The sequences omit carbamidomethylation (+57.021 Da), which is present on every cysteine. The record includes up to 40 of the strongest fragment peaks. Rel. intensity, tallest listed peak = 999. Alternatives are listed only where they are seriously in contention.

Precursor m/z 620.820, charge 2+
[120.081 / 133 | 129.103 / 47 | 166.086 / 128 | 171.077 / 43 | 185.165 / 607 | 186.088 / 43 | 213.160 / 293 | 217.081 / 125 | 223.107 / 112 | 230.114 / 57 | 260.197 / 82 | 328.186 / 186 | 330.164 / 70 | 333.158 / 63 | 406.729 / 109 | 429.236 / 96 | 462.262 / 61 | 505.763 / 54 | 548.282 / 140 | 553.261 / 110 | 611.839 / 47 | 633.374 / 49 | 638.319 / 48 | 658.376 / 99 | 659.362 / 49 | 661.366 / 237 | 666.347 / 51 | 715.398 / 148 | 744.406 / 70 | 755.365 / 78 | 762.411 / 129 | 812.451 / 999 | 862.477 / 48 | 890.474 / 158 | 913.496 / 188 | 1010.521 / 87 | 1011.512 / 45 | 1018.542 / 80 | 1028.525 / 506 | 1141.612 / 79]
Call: REYVLTQQGF
Confidence in the match: very high
Modifications: none
Molecular formula: C56H85N15O17
Cleavages seen: 6 of 9
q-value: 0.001
Protein's organism: Rattus norvegicus
Measured neutral mass: 1239.625 Da
Specificity: one end was not made by the enzyme
Fragment ions:
166.086 y1
223.107 y2
548.282 b4
661.366 b5
762.411 b6
890.474 b7
333.158 y3-H2O
744.406 b6-H2O
633.374 a5
862.477 a7
120.081 F immonium

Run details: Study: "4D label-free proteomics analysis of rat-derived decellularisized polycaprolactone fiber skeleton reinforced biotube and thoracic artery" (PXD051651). The sample is from Rattus norvegicus. Decellularized scaffolds trypsin-digested; peptides separated on EASY-nLC 1000 nano-UHPLC, NSI ionization, analysed label-free (4D) on Orbitrap Exploris 480. Sample details: material: decellularized polycaprolactone fiber reinforced biotube. Proteins were subjected to digestion with trypsin. The fragmentation method was HCD.